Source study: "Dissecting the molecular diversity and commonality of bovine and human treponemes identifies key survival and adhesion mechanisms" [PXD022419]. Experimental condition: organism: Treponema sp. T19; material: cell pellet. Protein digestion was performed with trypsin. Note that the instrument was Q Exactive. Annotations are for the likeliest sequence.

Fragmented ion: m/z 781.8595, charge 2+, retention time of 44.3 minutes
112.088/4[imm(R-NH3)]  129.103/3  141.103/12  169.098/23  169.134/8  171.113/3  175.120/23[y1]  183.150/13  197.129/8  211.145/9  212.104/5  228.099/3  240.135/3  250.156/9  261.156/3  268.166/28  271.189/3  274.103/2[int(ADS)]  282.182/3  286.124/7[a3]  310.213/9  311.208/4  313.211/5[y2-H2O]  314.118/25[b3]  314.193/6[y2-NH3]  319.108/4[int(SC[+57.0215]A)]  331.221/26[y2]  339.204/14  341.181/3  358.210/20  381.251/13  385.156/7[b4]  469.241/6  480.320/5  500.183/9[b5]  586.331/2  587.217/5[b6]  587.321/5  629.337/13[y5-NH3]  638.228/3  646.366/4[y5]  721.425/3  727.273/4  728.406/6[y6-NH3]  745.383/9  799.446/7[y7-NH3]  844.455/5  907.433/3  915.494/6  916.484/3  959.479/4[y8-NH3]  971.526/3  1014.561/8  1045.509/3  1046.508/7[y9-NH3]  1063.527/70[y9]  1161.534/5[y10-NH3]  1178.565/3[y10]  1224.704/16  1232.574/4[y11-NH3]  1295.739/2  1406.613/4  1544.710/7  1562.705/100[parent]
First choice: C[+39.9949]AVADSC[+57.0215]AVSLDRR (70%)